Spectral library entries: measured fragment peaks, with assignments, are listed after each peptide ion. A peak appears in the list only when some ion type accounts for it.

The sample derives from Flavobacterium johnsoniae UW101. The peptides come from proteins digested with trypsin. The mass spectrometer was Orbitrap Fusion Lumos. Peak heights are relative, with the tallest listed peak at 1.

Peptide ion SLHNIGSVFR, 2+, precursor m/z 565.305
mz: 110.070, int: 0.60 [imm(H)]; mz: 120.080, int: 0.06 [imm(F)]; mz: 158.091, int: 0.03 [y1-NH3]; mz: 173.127, int: 0.19 [a2]; mz: 175.118, int: 0.13 [y1]; mz: 201.122, int: 0.03 [b2];
mz: 252.108, int: 0.19 [int(HN)]; mz: 305.159, int: 0.06 [y2-NH3]; mz: 320.170, int: 0.17 [b3-H2O]; mz: 322.185, int: 0.03 [y2]; mz: 338.180, int: 0.22 [b3]; mz: 365.191, int: 0.05 [int(LHN)];
mz: 424.227, int: 0.03 [a4]; mz: 452.223, int: 0.14 [b4]; mz: 456.736, int: 0.08 [y8-NH3(2+)]; mz: 465.249, int: 0.52 [y8(2+)]; mz: 508.285, int: 0.04 [y4]; mz: 548.282, int: 0.04 [b5-NH3];
mz: 556.797, int: 0.03 [prec-NH3(2+)]; mz: 678.390, int: 0.45 [y6]; mz: 775.406, int: 0.09 [y7-NH3]; mz: 792.432, int: 1.00 [y7]; mz: 929.489, int: 0.19 [y8]
Confidence in the match: confident

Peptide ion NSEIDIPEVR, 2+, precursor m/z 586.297
mz: 174.086, int: 0.23 [a2]; mz: 175.118, int: 0.33 [y1]; mz: 184.070, int: 0.09 [b2-H2O]; mz: 185.054, int: 0.10 [b2-NH3]; mz: 189.086, int: 0.07 [int(SE-CO)]; mz: 202.081, int: 0.49 [b2];
mz: 217.081, int: 0.09 [int(SE)]; mz: 227.101, int: 0.06 [int(PE)]; mz: 274.186, int: 0.41 [y2]; mz: 313.113, int: 0.21 [b3-H2O]; mz: 314.097, int: 0.13 [b3-NH3]; mz: 330.164, int: 0.07 [int(SEI)];
mz: 331.123, int: 0.36 [b3]; mz: 427.180, int: 0.06 [b4-NH3]; mz: 483.254, int: 0.20 [y4-NH3]; mz: 500.280, int: 1.00 [y4]; mz: 613.364, int: 0.87 [y5]; mz: 728.389, int: 0.83 [y6];
mz: 841.472, int: 0.67 [y7]; mz: 952.503, int: 0.06 [y8-H2O]; mz: 970.513, int: 0.38 [y8]
Confidence in the match: confident

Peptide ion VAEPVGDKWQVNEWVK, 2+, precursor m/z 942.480
mz: 159.091, int: 0.88 [imm(W)]; mz: 169.133, int: 0.70 [int(PV-CO)]; mz: 171.112, int: 1.00 [b2]; mz: 197.127, int: 0.30 [int(PV)]; mz: 201.086, int: 0.17 [int(AE)]; mz: 227.102, int: 0.14 [int(EP)];
mz: 244.092, int: 0.22 [int(NE)]; mz: 246.180, int: 0.47 [y2]; mz: 254.149, int: 0.15 [int(PVG)]; mz: 298.138, int: 0.14 [int(AEP)]; mz: 300.154, int: 0.23 [b3]; mz: 315.144, int: 0.12 [int(WQ)];
mz: 343.159, int: 0.13 [int(VNE)]; mz: 369.175, int: 0.47 [int(PVGD)]; mz: 430.170, int: 0.23 [int(NEW)]; mz: 432.259, int: 0.38 [y3]; mz: 497.270, int: 0.34 [int(PVGDK)]; mz: 561.300, int: 0.13 [y4];
mz: 675.343, int: 0.41 [y5]; mz: 774.411, int: 0.30 [y6]; mz: 792.909, int: 0.33 [y13(2+)]; mz: 793.409, int: 0.36 [y13(2+)+i]; mz: 885.445, int: 0.16 [y7-NH3]; mz: 902.469, int: 0.26 [y7];
mz: 1088.546, int: 0.49 [y8]; mz: 1110.551, int: 0.13 [b10]; mz: 1216.641, int: 0.20 [y9]; mz: 1388.687, int: 0.38 [y11]; mz: 1584.804, int: 0.21 [y13]
Confidence in the match: confident

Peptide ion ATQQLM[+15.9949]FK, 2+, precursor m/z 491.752
mz: 101.070, int: 0.42 [imm(Q)]; mz: 120.080, int: 0.47 [imm(F)]; mz: 129.101, int: 1.00 [y1-H2O]; mz: 130.085, int: 0.53 [y1-NH3]; mz: 145.096, int: 0.53 [a2]; mz: 147.112, int: 0.81 [y1];
mz: 155.080, int: 0.41 [b2-H2O]; mz: 173.091, int: 0.44 [b2]; mz: 294.180, int: 0.57 [y2]; mz: 441.214, int: 0.44 [y3]; mz: 554.297, int: 0.42 [y4]; mz: 682.356, int: 0.34 [y5];
mz: 746.419, int: 0.46 [y6-CH4SO]; mz: 793.393, int: 0.34 [y6-NH3]
Confidence in the match: confident

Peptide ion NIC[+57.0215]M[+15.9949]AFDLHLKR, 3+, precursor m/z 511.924
mz: 133.042, int: 0.10 [imm(C(cam))]; mz: 175.118, int: 0.24 [y1]; mz: 200.138, int: 1.00 [a2]; mz: 228.133, int: 0.10 [b2]; mz: 251.149, int: 0.06 [int(LH)]; mz: 277.181, int: 0.11 [y4(2+)];
mz: 303.213, int: 0.15 [y2]; mz: 308.072, int: 0.14 [int(C[+57.0215]M[+15.9949])]; mz: 333.723, int: 0.16 [y5(2+)]; mz: 379.108, int: 0.08 [int(C[+57.0215]M[+15.9949]A)]; mz: 391.235, int: 0.07 [y6(2+)]; mz: 416.296, int: 0.25 [y3];
mz: 464.770, int: 0.10 [y7(2+)]; mz: 500.288, int: 0.15 [y8(2+)]; mz: 541.806, int: 0.11 [y9-CH4SO(2+)]; mz: 553.353, int: 0.26 [y4]; mz: 573.804, int: 0.07 [y9(2+)]; mz: 621.820, int: 0.29 [y10-CH4SO(2+)];
mz: 645.310, int: 0.07 [y10-NH3(2+)]; mz: 653.820, int: 0.24 [y10(2+)]; mz: 666.437, int: 0.32 [y5]; mz: 781.463, int: 0.31 [y6]; mz: 928.530, int: 0.31 [y7]; mz: 999.565, int: 0.45 [y8]
Confidence in the match: confident